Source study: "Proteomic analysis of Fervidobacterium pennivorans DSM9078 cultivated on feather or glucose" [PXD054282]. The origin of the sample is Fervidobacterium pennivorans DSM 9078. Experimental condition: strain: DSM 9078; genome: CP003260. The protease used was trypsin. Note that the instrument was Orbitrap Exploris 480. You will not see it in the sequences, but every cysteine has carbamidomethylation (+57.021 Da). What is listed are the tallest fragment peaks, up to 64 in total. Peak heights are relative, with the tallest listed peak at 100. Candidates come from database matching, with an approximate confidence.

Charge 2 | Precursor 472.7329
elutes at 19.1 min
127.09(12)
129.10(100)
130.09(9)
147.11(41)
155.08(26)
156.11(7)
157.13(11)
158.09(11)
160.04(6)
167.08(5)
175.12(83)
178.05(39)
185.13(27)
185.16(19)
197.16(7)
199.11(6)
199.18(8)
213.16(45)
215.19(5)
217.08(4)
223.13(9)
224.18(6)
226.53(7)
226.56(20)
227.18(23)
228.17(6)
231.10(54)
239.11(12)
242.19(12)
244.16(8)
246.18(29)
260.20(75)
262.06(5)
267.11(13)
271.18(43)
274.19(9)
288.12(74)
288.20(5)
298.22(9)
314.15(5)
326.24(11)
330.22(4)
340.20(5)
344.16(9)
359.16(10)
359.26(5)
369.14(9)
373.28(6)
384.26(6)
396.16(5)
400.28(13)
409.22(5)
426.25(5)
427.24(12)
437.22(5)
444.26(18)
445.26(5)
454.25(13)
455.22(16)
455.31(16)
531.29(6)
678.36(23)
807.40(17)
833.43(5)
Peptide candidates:
1. HEFGAEVR (confidence 98%)
Molecular formula: C41H61N13O13
Theoretical neutral mass: 943.4512 Da
Mass error: +0.1 ppm
Explained intensity: 16%
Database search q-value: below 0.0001
Organism: Fervidobacterium pennivorans
Precursor neutral mass: 943.451 Da
Order not shown by the fragments: G4-E6
Marked peaks: [(158.09, "y_1-NH3"), (175.12, "y_1"), (239.11, "a_2"), (267.11, "b_2"), (274.19, "y_2"), (396.16, "b_3-H2O"), (531.29, "y_5"), (678.36, "y_6"), (807.40, "y_7")]